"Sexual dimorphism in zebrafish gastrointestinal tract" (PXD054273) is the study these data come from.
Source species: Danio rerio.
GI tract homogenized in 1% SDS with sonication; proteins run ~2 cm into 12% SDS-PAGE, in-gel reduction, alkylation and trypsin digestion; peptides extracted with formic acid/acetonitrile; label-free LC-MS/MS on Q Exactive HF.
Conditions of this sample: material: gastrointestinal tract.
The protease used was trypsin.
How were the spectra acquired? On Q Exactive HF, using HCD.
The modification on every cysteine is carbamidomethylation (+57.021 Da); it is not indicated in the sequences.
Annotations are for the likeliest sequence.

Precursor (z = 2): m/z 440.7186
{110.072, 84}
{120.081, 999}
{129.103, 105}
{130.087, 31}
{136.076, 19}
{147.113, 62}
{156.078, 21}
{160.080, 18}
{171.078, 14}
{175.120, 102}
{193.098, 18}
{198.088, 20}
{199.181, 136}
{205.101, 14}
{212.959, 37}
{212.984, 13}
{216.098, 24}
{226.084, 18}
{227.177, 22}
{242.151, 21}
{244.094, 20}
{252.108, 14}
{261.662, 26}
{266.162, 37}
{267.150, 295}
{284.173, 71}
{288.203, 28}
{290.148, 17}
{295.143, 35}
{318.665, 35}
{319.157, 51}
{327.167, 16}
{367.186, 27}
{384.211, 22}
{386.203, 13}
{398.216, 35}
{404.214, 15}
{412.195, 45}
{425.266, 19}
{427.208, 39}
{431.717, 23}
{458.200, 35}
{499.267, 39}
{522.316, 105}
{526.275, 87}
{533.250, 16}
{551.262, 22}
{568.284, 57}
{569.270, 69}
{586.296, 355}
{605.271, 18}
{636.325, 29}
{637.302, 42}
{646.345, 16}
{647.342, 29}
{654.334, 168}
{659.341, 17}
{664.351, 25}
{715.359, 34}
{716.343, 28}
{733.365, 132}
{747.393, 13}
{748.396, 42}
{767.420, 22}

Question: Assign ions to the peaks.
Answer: 147.113 = y1, 284.173 = y2, 398.216 = y3, 499.267 = y4, 586.296 = y5, 733.365 = y6, 367.186 = y6++, 295.143 = b2, 129.103 = y1-H2O, 130.087 = y1-NH3, 266.162 = y2-H2O, 568.284 = y5-H2O, 569.270 = y5-NH3, 715.359 = y6-H2O, 716.343 = y6-NH3, 267.150 = a2, 431.717 = parent-H2O++, 198.088 = internal-TN-H2O, 216.098 = internal-TN, 252.108 = internal-NH, 110.072 = immonium H, 120.081 = immonium F

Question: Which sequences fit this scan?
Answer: FFSTNHK
Est. probability: 99%

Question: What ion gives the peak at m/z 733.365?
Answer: The annotation at m/z 733.365 is y6, which stands for the last 6 residues (FSTNHK), charge 1+.

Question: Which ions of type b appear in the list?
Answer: b2.